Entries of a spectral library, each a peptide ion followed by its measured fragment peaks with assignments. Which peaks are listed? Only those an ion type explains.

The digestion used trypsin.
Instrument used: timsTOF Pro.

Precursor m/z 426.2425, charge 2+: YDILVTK
688.414: 100.0 y6
573.392: 28.4 y5
460.305: 88.2 y4
347.224: 86.4 y3
342.196: 52.6 internal DIL
326.237: 22.6 internal ILV
314.203: 33.0 internal LVT
279.095: 81.1 b2
248.161: 27.5 y2
Confidence: 98%

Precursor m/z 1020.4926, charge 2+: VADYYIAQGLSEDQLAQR
1315.647: 48.2 y12
1244.616: 16.2 y11
1116.553: 60.1 y10
1094.552: 30.9 b10
1059.526: 14.0 y9
946.453: 53.4 y8
924.431: 33.0 b8
730.374: 11.6 y6
725.341: 100.0 b6
615.350: 13.8 y5
612.262: 58.1 b5
487.291: 35.3 y4
449.195: 22.5 b4
421.203: 28.2 a4
374.213: 30.7 y3
303.173: 22.1 y2
277.154: 13.0 internal YI
Confidence: 99%

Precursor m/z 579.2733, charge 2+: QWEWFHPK
897.370: 15.3 b6-NH3
896.367: 14.3 b6-H2O
843.401: 29.2 y6
825.388: 24.9 y6-H2O
759.316: 68.8 b5-H2O
714.363: 100.0 y5
612.245: 39.7 b4-H2O
570.268: 30.9 p-H2O(2+)
528.287: 18.1 y4
471.211: 46.9 internal WFH
381.218: 27.7 y3
Confidence: 95%